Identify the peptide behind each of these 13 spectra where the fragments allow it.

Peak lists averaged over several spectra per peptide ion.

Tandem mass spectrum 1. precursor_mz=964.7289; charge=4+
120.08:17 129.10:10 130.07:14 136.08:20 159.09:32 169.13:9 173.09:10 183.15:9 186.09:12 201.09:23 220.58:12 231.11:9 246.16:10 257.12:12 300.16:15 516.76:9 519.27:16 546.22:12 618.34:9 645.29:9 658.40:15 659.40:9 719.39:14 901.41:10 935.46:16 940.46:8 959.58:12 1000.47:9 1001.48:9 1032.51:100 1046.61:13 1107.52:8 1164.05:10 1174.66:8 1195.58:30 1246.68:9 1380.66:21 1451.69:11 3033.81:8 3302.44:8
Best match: E[Glu->pyro-Glu]FEQIYPKPGWVEHDPM[Oxidation]EIWATQSSTLVEVLAK
Posterior probability: 55%
Other possibilities: anything else (prob. 45%)
Ion assignments:
120.08 17 F immonium
129.10 10 y1-H2O
130.07 14 ?
136.08 20 Y immonium
159.09 32 W immonium
169.13 9 ?
173.09 10 ?
183.15 9 ?
186.09 12 ?
201.09 23 ?
220.58 12 ?
231.11 9 a2
246.16 10 ?
257.12 12 ?
300.16 15 ?
516.76 9 ?
519.27 16 ?
546.22 12 ?
618.34 9 ?
645.29 9 ?
658.40 15 y6
659.40 9 y6 13C
719.39 14 ?
901.41 10 ?
935.46 16 ?
940.46 8 ?
959.58 12 y9
1000.47 9 b8-NH3
1001.48 9 y18-NH3²⁺
1032.51 100 ?
1046.61 13 y10
1107.52 8 ?
1164.05 10 ?
1174.66 8 y11
1195.58 30 ?
1246.68 9 ?
1380.66 21 ?
1451.69 11 ?
3033.81 8 ?
3302.44 8 ?

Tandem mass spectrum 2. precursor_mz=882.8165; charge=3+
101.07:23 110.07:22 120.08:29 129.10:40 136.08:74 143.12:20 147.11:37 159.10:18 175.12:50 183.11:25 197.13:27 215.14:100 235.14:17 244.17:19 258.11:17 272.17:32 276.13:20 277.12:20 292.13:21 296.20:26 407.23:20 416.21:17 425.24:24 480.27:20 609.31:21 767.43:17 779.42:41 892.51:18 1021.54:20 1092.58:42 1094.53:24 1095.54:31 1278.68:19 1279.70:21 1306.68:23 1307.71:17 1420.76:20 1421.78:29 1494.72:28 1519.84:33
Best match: ELVTLLEQTVVN[Deamidated]TLAELGIEAHPR
Posterior probability: 90%
Elemental formula: C117H196N30O39 | Backbone bonds with an ion: 8 of 23
Ion assignments:
101.07 23 Q immonium
110.07 22 H immonium
120.08 29 ?
129.10 40 ?
136.08 74 ?
143.12 20 ?
147.11 37 ?
159.10 18 ?
175.12 50 y1
183.11 25 ?
197.13 27 ?
215.14 100 a2
235.14 17 ?
244.17 19 ?
258.11 17 ?
272.17 32 y2
276.13 20 ?
277.12 20 ?
292.13 21 ?
296.20 26 ?
407.23 20 ?
416.21 17 ?
425.24 24 b4-H2O
480.27 20 y4
609.31 21 y5
767.43 17 ?
779.42 41 y7
892.51 18 y8
1021.54 20 y9
1092.58 42 y10
1094.53 24 ?
1095.54 31 ?
1278.68 19 ?
1279.70 21 ?
1306.68 23 ?
1307.71 17 ?
1420.76 20 ?
1421.78 29 ?
1494.72 28 ?
1519.84 33 ?

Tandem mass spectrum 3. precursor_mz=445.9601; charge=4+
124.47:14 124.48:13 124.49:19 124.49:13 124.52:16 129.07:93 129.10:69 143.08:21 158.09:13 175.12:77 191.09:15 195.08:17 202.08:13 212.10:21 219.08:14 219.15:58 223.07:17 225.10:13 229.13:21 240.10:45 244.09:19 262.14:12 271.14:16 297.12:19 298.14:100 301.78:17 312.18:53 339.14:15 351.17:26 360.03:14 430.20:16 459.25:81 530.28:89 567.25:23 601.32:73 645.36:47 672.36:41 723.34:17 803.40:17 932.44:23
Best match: E[Glu->pyro-Glu]QGVNSHVEM[Oxidation]AAAFHR
Posterior probability: 98%
Elemental formula: C75H113N25O24S | Backbone bonds with an ion: 8 of 15
Ion assignments:
124.47 14 ?
124.48 13 ?
124.49 19 ?
124.49 13 ?
124.52 16 ?
129.07 93 ?
129.10 69 ?
143.08 21 AA internal
158.09 13 y1-NH3
175.12 77 y1
191.09 15 M[Oxidation]A-CO internal
195.08 17 ?
202.08 13 NS internal
212.10 21 a2
219.08 14 M[Oxidation]A internal
219.15 58 ?
223.07 17 b2-NH3
225.10 13 SH internal
229.13 21 ?
240.10 45 b2
244.09 19 ?
262.14 12 ?
271.14 16 GVN internal
297.12 19 b3
298.14 100 ?
301.78 17 ?
312.18 53 y2
339.14 15 NSH internal
351.17 26 ?
360.03 14 ?
430.20 16 ?
459.25 81 y3
530.28 89 y4
567.25 23 ?
601.32 73 y5
645.36 47 ?
672.36 41 y6
723.34 17 ?
803.40 17 ?
932.44 23 ?

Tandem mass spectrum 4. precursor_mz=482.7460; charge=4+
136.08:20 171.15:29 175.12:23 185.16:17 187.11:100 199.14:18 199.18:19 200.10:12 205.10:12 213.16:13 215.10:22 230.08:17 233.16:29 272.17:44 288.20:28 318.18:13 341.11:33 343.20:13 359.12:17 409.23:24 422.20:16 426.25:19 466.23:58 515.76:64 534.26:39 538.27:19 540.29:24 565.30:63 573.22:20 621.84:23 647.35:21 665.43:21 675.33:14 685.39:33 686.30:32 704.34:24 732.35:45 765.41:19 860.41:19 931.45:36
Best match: DVENN[Deamidated]ILVVAQGHEHPR
Posterior probability: 50%
Other possibilities: DVEN[Deamidated]NILVVAQGHEHPR (prob. 50%)
Too few site-determining ions to place the modification firmly.
Ion assignments (top candidate):
136.08 20 ?
171.15 29 VV-CO internal
175.12 23 y1
185.16 17 LV-CO internal
187.11 100 a2
199.14 18 VV internal
199.18 19 ?
200.10 12 AQ internal
205.10 12 ?
213.16 13 LV internal
215.10 22 b2
230.08 17 NN[Deamidated] internal
233.16 29 ?
272.17 44 y2
288.20 28 ?
318.18 13 ?
341.11 33 ENN[Deamidated]-H2O internal
343.20 13 ?
359.12 17 ENN[Deamidated] internal
409.23 24 y3
422.20 16 y7-NH3²⁺
426.25 19 ?
466.23 58 y8²⁺
515.76 64 y9²⁺
534.26 39 ?
538.27 19 y4
540.29 24 ?
565.30 63 y10²⁺
573.22 20 b5
621.84 23 y11²⁺
647.35 21 ?
665.43 21 ?
675.33 14 y5
685.39 33 ?
686.30 32 b6
704.34 24 ?
732.35 45 y6
765.41 19 ?
860.41 19 y7
931.45 36 y8

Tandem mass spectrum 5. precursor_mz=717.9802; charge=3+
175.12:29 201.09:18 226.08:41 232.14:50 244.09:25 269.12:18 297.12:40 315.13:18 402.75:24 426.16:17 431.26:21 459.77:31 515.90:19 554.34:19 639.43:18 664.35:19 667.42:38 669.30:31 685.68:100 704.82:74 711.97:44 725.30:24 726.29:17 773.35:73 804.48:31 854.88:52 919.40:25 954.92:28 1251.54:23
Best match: ENAEYHAAREQQGFC[Carbamidomethyl]EGR
Posterior probability: 99%
Elemental formula: C88H130N30O32S | Backbone bonds with an ion: 9 of 17
Ion assignments:
175.12 29 y1
201.09 18 AE internal
226.08 41 b2-H2O
232.14 50 y2
244.09 25 b2
269.12 18 ?
297.12 40 b3-H2O
315.13 18 b3
402.75 24 ?
426.16 17 b4-H2O
431.26 21 ?
459.77 31 ?
515.90 19 ?
554.34 19 ?
639.43 18 ?
664.35 19 ?
667.42 38 ?
669.30 31 y11²⁺
685.68 100 ?
704.82 74 y12²⁺
711.97 44 prec-H2O³⁺
725.30 24 y6
726.29 17 y6 13C
773.35 73 y13²⁺
804.48 31 ?
854.88 52 y14²⁺
919.40 25 y15²⁺
954.92 28 y16²⁺
1251.54 23 ?

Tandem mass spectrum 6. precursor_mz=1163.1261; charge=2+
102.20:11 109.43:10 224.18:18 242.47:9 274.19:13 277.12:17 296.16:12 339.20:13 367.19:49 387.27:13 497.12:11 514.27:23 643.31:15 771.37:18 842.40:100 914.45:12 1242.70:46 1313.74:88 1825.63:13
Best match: E[Glu->pyro-Glu]ALAFEQAAVAAETELQALLVR
Posterior probability: 90%
Elemental formula: C104H169N27O33 | Backbone bonds with an ion: 10 of 21
Ion assignments:
102.20 11 ?
109.43 10 ?
224.18 18 ?
242.47 9 ?
274.19 13 y2
277.12 17 FE internal
296.16 12 b3
339.20 13 a4
367.19 49 b4
387.27 13 y3
497.12 11 ?
514.27 23 b5
643.31 15 b6
771.37 18 b7
842.40 100 b8
914.45 12 ?
1242.70 46 y11
1313.74 88 y12
1825.63 13 ?

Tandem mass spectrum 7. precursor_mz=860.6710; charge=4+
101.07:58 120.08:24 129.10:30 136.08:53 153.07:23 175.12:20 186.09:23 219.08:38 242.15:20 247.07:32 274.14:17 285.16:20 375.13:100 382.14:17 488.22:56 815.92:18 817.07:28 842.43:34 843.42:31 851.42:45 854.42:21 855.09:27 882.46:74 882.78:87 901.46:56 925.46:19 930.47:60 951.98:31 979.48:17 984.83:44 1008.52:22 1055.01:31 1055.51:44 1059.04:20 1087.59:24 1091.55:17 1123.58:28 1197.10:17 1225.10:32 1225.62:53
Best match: DMQLYSGPVGM[Oxidation]QTLSNAGKADATGVELEAKWR
Posterior probability: 90%
Elemental formula: C147H235N41O50S2 | Backbone bonds with an ion: 13 of 31
Ion assignments:
101.07 58 Q immonium
120.08 24 ?
129.10 30 ?
136.08 53 Y immonium
153.07 23 ?
175.12 20 y1
186.09 23 NA internal
219.08 38 a2
242.15 20 QL internal
247.07 32 b2
274.14 17 ?
285.16 20 ?
375.13 100 b3
382.14 17 ?
488.22 56 b4
815.92 18 y15²⁺
817.07 28 y23³⁺
842.43 34 y16-H2O²⁺
843.42 31 ?
851.42 45 ?
854.42 21 ?
855.09 27 ?
882.46 74 y25³⁺
882.78 87 y25³⁺ 13C
901.46 56 y26³⁺
925.46 19 ?
930.47 60 y27³⁺
951.98 31 y18²⁺
979.48 17 ?
984.83 44 y28³⁺
1008.52 22 y19²⁺
1055.01 31 ?
1055.51 44 ?
1059.04 20 y20²⁺
1087.59 24 y9
1091.55 17 ?
1123.58 28 ?
1197.10 17 ?
1225.10 32 y23²⁺
1225.62 53 y23²⁺ 13C

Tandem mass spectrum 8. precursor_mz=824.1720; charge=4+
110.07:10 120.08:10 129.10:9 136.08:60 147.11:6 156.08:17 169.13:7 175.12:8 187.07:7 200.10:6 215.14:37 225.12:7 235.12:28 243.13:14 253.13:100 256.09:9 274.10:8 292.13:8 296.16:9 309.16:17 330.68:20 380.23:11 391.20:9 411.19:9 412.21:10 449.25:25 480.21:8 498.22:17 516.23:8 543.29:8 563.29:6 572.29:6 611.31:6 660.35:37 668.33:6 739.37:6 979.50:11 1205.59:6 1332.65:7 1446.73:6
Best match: EIADSIGAYLFVDMAHVAGLVAAGVYPNPVPH
Posterior probability: 90%
Elemental formula: C152H229N37O43S | Backbone bonds with an ion: 9 of 31
Ion assignments:
110.07 10 H immonium
120.08 10 F immonium
129.10 9 ?
136.08 60 Y immonium
147.11 6 ?
156.08 17 y1
169.13 7 ?
175.12 8 ?
187.07 7 AD internal
200.10 6 AAG internal
215.14 37 a2
225.12 7 ?
235.12 28 y2-H2O
243.13 14 b2
253.13 100 y2
256.09 9 ADS-H2O internal
274.10 8 ADS internal
292.13 8 GAY internal
296.16 9 b3-H2O
309.16 17 PNP internal
330.68 20 y6²⁺
380.23 11 ?
391.20 9 AGVY internal
411.19 9 b4-H2O
412.21 10 y7²⁺
449.25 25 y4
480.21 8 ?
498.22 17 b5-H2O
516.23 8 b5
543.29 8 ?
563.29 6 y5
572.29 6 ?
611.31 6 b6-H2O
660.35 37 y6
668.33 6 b7-H2O
739.37 6 b8-H2O
979.50 11 y9
1205.59 6 ?
1332.65 7 ?
1446.73 6 ?

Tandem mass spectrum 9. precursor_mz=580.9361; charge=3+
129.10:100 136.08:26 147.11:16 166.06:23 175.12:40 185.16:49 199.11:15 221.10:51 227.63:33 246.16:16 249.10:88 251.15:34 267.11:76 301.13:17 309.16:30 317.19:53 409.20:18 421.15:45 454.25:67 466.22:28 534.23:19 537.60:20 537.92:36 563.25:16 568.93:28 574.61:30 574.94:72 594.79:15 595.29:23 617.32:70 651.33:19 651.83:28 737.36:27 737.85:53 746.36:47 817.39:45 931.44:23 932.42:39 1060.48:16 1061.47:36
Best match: EHGDLKEN[Deamidated]AEYHAAR
Posterior probability: 99%
Elemental formula: C73H109N23O27 | Backbone bonds with an ion: 13 of 14
Ion assignments:
129.10 100 ?
136.08 26 Y immonium
147.11 16 ?
166.06 23 ?
175.12 40 y1
185.16 49 ?
199.11 15 ?
221.10 51 ?
227.63 33 y4²⁺
246.16 16 y2
249.10 88 b2-H2O
251.15 34 ?
267.11 76 b2
301.13 17 YH internal
309.16 30 y5²⁺
317.19 53 y3
409.20 18 y7²⁺
421.15 45 b4-H2O
454.25 67 y4
466.22 28 ?
534.23 19 b5-H2O
537.60 20 ?
537.92 36 y14³⁺
563.25 16 ?
568.93 28 ?
574.61 30 ?
574.94 72 prec-H2O³⁺
594.79 15 ?
595.29 23 y10²⁺
617.32 70 y5
651.33 19 ?
651.83 28 y11²⁺
737.36 27 ?
737.85 53 y13²⁺
746.36 47 y6
817.39 45 y7
931.44 23 ?
932.42 39 y8
1060.48 16 ?
1061.47 36 y9

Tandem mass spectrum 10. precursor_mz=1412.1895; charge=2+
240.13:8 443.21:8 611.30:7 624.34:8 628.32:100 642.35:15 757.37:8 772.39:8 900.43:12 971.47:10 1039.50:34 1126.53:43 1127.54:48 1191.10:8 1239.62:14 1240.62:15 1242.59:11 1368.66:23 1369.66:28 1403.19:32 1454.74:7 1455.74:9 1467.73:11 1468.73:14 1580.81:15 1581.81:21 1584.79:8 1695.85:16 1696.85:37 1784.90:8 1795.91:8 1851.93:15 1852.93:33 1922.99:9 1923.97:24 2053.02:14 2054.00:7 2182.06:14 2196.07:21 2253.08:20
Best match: EALEKAEEAGVDLVEISPN[Deamidated]AEPPVC[Carbamidomethyl]R
Posterior probability: 99%
Elemental formula: C120H195N31O45S | Backbone bonds with an ion: 15 of 25
Ion assignments:
240.13 8 ?
443.21 8 b4
611.30 7 y5-NH3
624.34 8 b6-H2O
628.32 100 y5
642.35 15 b6
757.37 8 y6
772.39 8 ?
900.43 12 b8
971.47 10 b9
1039.50 34 ?
1126.53 43 ?
1127.54 48 b11
1191.10 8 y22²⁺
1239.62 14 ?
1240.62 15 y11
1242.59 11 b12
1368.66 23 ?
1369.66 28 y12
1403.19 32 prec-H2O²⁺
1454.74 7 b14
1455.74 9 b14 13C
1467.73 11 ?
1468.73 14 y13
1580.81 15 ?
1581.81 21 y14
1584.79 8 ?
1695.85 16 ?
1696.85 37 b16
1784.90 8 ?
1795.91 8 y16
1851.93 15 ?
1852.93 33 y17
1922.99 9 ?
1923.97 24 y18
2053.02 14 y19
2054.00 7 y19 13C
2182.06 14 y20
2196.07 21 b21
2253.08 20 y21

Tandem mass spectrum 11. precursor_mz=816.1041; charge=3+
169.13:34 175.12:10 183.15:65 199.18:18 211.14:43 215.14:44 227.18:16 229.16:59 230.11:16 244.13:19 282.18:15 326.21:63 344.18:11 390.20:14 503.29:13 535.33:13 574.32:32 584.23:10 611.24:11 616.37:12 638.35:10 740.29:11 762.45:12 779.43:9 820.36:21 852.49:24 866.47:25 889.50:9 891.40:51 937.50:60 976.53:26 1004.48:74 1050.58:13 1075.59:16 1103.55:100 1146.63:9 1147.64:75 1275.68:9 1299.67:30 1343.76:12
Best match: E[Glu->pyro-Glu]NTQEVHAIVPVPIASYLLNEK
Posterior probability: 99%
Elemental formula: C111H176N28O34 | Backbone bonds with an ion: 13 of 21
Ion assignments:
169.13 34 ?
175.12 10 ?
183.15 65 PI-CO internal
199.18 18 LL-CO internal
211.14 43 PI internal
215.14 44 ?
227.18 16 LL internal
229.16 59 ?
230.11 16 TQ internal
244.13 19 ?
282.18 15 PIA internal
326.21 63 ?
344.18 11 ?
390.20 14 y3
503.29 13 y4
535.33 13 ?
574.32 32 y10²⁺
584.23 10 b5
611.24 11 ?
616.37 12 y5
638.35 10 ?
740.29 11 ?
762.45 12 ?
779.43 9 y6
820.36 21 b7
852.49 24 ?
866.47 25 y7
889.50 9 ?
891.40 51 b8
937.50 60 y8
976.53 26 ?
1004.48 74 b9
1050.58 13 y9
1075.59 16 ?
1103.55 100 b10
1146.63 9 ?
1147.64 75 y10
1275.68 9 ?
1299.67 30 b12
1343.76 12 y12

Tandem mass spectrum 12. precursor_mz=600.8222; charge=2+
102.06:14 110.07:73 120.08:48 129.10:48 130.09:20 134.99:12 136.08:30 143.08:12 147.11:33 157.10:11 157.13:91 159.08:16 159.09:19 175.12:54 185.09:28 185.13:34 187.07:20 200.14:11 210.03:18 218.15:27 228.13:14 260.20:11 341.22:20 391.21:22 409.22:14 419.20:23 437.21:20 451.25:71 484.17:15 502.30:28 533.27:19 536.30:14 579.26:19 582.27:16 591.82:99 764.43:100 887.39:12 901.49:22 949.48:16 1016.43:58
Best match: EGLHYVVVER
Posterior probability: 99%
Elemental formula: C54H85N15O16 | Backbone bonds with an ion: 6 of 9
Ion assignments:
102.06 14 a1
110.07 73 H immonium
120.08 48 ?
129.10 48 ?
130.09 20 ?
134.99 12 ?
136.08 30 Y immonium
143.08 12 ?
147.11 33 ?
157.10 11 ?
157.13 91 ?
159.08 16 a2
159.09 19 ?
175.12 54 y1
185.09 28 ?
185.13 34 ?
187.07 20 b2
200.14 11 ?
210.03 18 ?
218.15 27 ?
228.13 14 ?
260.20 11 ?
341.22 20 ?
391.21 22 ?
409.22 14 a4
419.20 23 b4-H2O
437.21 20 b4
451.25 71 y7²⁺
484.17 15 ?
502.30 28 y4
533.27 19 ?
536.30 14 y9²⁺
579.26 19 ?
582.27 16 b5-H2O
591.82 99 prec-H2O²⁺
764.43 100 y6
887.39 12 ?
901.49 22 y7
949.48 16 ?
1016.43 58 ?

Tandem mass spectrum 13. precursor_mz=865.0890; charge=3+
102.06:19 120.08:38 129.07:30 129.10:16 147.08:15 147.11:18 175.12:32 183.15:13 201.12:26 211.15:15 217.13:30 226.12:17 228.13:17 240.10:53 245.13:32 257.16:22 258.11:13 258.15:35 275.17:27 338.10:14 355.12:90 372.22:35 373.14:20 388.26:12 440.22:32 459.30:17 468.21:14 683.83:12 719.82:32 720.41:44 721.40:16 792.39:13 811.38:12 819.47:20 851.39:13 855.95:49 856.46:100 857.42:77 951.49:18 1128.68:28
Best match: EQDLM[Oxidation]QPFVEGLADIVDM[Oxidation]AAIQK
Posterior probability: 90%
Elemental formula: C112H181N27O39S2 | Backbone bonds with an ion: 7 of 22
Ion assignments:
102.06 19 a1
120.08 38 F immonium
129.07 30 ?
129.10 16 y1-H2O
147.08 15 ?
147.11 18 y1
175.12 32 ?
183.15 13 ?
201.12 26 ?
211.15 15 ?
217.13 30 ?
226.12 17 ?
228.13 17 ?
240.10 53 b2-H2O
245.13 32 ?
257.16 22 y2-H2O
258.11 13 b2
258.15 35 y2-NH3
275.17 27 y2
338.10 14 ?
355.12 90 b3-H2O
372.22 35 ?
373.14 20 b3
388.26 12 y3
440.22 32 ?
459.30 17 y4
468.21 14 b4-H2O
683.83 12 ?
719.82 32 ?
720.41 44 ?
721.40 16 ?
792.39 13 y7
811.38 12 ?
819.47 20 ?
851.39 13 ?
855.95 49 ?
856.46 100 ?
857.42 77 ?
951.49 18 ?
1128.68 28 ?

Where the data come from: This sample is of Escherichia coli origin. Fragmentation = HCD.